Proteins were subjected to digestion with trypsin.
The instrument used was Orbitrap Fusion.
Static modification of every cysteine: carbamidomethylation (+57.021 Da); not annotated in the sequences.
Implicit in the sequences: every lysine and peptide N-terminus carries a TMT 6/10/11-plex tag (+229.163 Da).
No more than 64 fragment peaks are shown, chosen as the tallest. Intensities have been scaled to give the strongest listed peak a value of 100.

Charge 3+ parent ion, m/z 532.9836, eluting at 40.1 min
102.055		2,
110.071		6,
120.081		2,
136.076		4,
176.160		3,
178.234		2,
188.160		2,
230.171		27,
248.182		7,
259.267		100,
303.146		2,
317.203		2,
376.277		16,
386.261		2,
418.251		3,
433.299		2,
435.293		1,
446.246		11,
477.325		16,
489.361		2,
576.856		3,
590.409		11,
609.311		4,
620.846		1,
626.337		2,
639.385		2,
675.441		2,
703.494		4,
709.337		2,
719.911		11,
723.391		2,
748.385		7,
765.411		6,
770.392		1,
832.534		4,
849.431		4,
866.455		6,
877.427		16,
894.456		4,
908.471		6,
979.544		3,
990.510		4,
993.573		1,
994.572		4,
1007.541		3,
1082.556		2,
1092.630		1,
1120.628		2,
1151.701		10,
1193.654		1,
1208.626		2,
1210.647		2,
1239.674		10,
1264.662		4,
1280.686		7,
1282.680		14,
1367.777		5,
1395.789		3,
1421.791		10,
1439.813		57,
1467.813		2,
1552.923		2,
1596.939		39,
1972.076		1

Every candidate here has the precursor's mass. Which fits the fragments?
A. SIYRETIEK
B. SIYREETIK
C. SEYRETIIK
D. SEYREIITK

D: SEYREIITK. Ion matches (b and y): 4 for A, 5 for B, 10 for C and 13 for D.

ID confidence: almost certain
What each peak is:
E immonium: 102.055
Y immonium: 136.076
cleaved tag: 230.171
b1: 317.203
y1: 376.277
a2: 418.251
b2: 446.246
y2: 477.325
y3: 590.409
b3: 609.311
y4: 703.494
b4-NH3: 748.385
b4: 765.411
y5: 832.534
a5: 866.455
b5-NH3: 877.427
b5: 894.456
a6: 979.544
b6-NH3: 990.510
b6: 1007.541
a7: 1092.630
b7: 1120.628
y7: 1151.701
prec: 1596.939